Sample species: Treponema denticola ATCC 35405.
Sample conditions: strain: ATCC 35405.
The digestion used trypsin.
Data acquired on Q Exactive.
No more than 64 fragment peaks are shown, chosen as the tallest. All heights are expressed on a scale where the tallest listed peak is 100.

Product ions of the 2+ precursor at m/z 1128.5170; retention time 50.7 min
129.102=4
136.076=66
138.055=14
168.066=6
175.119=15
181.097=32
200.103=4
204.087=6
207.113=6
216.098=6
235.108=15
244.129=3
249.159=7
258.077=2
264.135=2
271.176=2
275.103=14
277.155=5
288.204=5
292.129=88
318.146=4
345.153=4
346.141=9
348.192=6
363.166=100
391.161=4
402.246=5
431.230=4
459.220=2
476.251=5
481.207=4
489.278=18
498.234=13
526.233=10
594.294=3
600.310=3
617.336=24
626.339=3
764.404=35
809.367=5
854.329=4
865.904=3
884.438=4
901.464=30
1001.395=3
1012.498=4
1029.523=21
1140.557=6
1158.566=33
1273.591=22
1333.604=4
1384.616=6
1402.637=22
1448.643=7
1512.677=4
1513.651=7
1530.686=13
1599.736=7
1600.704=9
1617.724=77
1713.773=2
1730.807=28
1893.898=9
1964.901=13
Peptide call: YQAYISQEDEQHFQSNIR
Confidence: 99%
Calculated mass: 2255.0243 Da; Precursor error: -2.2 ppm; Taxon: Treponema denticola; Order not shown by the fragments: Y1-Q2
Ion assignments: immonium Y = 136.076; y1 = 175.119; QA internal = 200.103; AY-CO internal = 207.113; SQ internal = 216.098; AY internal = 235.108; YI-CO internal = 249.159; a2 = 264.135; y2-NH3 = 271.176; b2-NH3 = 275.103; YI internal = 277.155; y2 = 288.204; b2 = 292.129; b3-H2O = 345.153; b3-NH3 = 346.141; AYI internal = 348.192; b3 = 363.166; y3 = 402.246; QAYI internal = 476.251; y4 = 489.278; a4 = 498.234; b4 = 526.233; y5-NH3 = 600.310; y5 = 617.336; y6 = 764.404; y13++ = 809.367; y14++ = 865.904; y7-NH3 = 884.438; y7 = 901.464; y8-NH3 = 1012.498; y8 = 1029.523; y9-H2O = 1140.557; y9 = 1158.566; y10 = 1273.591; y11-H2O = 1384.616; y11 = 1402.637; y12-H2O = 1512.677; y12 = 1530.686; y13-NH3 = 1600.704; y13 = 1617.724; y14-NH3 = 1713.773; y14 = 1730.807; y16 = 1964.901